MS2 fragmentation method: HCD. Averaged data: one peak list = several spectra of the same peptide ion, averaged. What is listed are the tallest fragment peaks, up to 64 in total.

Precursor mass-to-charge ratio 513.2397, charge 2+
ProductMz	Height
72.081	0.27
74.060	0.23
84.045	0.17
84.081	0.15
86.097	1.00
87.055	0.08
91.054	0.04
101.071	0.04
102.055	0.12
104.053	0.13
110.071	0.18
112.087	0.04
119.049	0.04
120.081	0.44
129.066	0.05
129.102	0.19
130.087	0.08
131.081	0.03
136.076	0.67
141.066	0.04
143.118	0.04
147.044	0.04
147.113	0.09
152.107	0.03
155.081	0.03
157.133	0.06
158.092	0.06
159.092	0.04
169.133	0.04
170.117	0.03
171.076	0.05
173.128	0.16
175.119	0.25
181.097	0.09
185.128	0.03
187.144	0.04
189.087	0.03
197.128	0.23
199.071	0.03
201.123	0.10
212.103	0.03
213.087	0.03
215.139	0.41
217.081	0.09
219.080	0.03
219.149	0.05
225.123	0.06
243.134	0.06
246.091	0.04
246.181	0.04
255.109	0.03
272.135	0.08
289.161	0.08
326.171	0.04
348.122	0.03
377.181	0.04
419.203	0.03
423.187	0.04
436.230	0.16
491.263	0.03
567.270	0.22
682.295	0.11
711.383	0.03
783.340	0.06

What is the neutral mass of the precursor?
The neutral mass is 1024.465 Da, from (m/z − 1.00728) × 2.

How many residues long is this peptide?
8 residues.

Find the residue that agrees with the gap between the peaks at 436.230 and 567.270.
That is a gap of 131.040, so it matches methionine (M) (residue mass 131.040).

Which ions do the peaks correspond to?
y1 +R (175.12); y2 +N (289.16); y3 +F (436.23); y4 +M (567.27); y5 +D (682.30); y6 +T (783.34); b2 +EL (243.13); y1-NH3 (158.09); y2-NH3 (272.14); y3-NH3 (419.20); b2-H2O (225.12); b3-H2O (326.17); a1 (102.06); a2 (215.14); int TD-CO (189.09); int TD-H2O (199.07); int TD (217.08); int TDM (348.12); imm T (74.06); imm E-H2O (84.05); imm L/I (86.10); imm N (87.06); imm M (104.05); imm R-NH3 (112.09); imm F (120.08)

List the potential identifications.
ELTDMFNR
P(correct): 99%
Could also be: -

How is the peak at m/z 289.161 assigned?
At m/z 289.161 the ion is y2, which denotes the last 2 residues (NR), charge 1+.

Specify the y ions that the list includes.
y1, y2, y3, y4, y5 and y6.

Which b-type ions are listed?
b2.